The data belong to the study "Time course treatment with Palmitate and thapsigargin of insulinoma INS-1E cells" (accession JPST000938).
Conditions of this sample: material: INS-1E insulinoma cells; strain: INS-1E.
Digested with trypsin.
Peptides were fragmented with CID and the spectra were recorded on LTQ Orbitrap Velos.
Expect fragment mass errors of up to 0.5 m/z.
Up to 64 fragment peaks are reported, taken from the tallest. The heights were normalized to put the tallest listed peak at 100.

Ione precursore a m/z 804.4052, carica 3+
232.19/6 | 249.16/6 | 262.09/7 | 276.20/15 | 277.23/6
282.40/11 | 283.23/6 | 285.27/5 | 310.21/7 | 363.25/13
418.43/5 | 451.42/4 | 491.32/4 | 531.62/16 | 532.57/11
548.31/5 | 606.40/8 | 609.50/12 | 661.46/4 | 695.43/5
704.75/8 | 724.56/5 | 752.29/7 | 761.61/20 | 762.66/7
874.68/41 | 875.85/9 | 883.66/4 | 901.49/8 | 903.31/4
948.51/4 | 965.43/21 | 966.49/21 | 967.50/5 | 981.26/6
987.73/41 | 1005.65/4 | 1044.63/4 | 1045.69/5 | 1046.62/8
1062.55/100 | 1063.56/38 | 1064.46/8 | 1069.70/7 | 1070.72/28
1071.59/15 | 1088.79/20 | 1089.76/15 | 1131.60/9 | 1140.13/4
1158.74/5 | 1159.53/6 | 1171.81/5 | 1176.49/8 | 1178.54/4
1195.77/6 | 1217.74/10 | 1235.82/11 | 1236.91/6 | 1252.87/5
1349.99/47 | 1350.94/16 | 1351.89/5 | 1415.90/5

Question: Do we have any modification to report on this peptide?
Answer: Yes, an iTRAQ 8-plex tag on the N-terminus and oxidation on M13.

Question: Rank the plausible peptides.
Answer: (+304.21)-LLDDIITFNPPDM(+15.99)DSQTR [0.99]

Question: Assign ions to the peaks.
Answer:
* 276.20 = y2
* 418.43 = b1
* 491.32 = y4
* 531.62 = b2 or y9 2+
* 606.40 = y5
* 761.61 = b4
* 762.66 = b4 13C
* 874.68 = b5
* 875.85 = b5 13C
* 883.66 = y15 2+
* 948.51 = y8-NH3
* 965.43 = y8
* 987.73 = b6
* 1062.55 = y9
* 1063.56 = y9 13C
* 1070.72 = b7-H2O
* 1071.59 = b7-H2O 13C
* 1088.79 = b7
* 1089.76 = b7 13C
* 1176.49 = y10
* 1217.74 = b8-H2O
* 1235.82 = b8
* 1236.91 = b8 13C
* 1349.99 = b9
* 1350.94 = b9 13C

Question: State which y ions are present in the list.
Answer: y2, y4, y5, y8, y9, y10 and y15.

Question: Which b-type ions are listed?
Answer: b1, b4, b5, b6, b7, b8 and b9.